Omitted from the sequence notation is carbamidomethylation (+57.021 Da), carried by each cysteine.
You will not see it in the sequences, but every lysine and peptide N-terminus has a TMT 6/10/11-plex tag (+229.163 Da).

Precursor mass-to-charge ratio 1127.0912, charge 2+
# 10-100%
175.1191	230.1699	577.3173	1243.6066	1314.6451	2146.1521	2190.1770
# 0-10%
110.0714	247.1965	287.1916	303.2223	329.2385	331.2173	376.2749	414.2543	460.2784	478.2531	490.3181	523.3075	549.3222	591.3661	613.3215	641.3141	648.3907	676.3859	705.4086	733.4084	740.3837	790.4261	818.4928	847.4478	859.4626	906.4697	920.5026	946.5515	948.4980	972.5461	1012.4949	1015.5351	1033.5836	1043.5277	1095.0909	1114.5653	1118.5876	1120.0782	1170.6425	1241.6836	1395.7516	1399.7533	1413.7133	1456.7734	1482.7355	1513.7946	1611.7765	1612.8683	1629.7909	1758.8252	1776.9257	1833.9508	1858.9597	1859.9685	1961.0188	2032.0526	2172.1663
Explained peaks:
tag ion	230.1699
y1	175.1191
b3-CH4SO	577.3173
y11	1241.6836
y15	1513.7946
b1	331.2173
b4-CH4SO	676.3859
b8-CH4SO	948.4980
b2-CH4SO	414.2543
prec-CH4SO^2+	1095.0909
a1	303.2223
b3	641.3141
b5-CH4SO	733.4084
b8	1012.4949
y7	859.4626
b2	478.2531
y16	1612.8683
b4	740.3837
a3	613.3215
b7-CH4SO	847.4478
y8	972.5461
b6-CH4SO	790.4261
y13	1399.7533
y14	1456.7734
y18-CH4SO	1858.9597
Likeliest peptide: TM(ox)YVGGGTPTALSINQLER (prob. 99%)
Matched intensity: 34%; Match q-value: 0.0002; Precursor neutral mass: 2252.168 Da

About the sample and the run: This sample is of Staphylococcus aureus origin. Experimental condition: tmt mix: ticagrelor doses and temperatures (2D thermal proteome profiling). Proteins were digested with trypsin. Acquisition instrument: Q Exactive.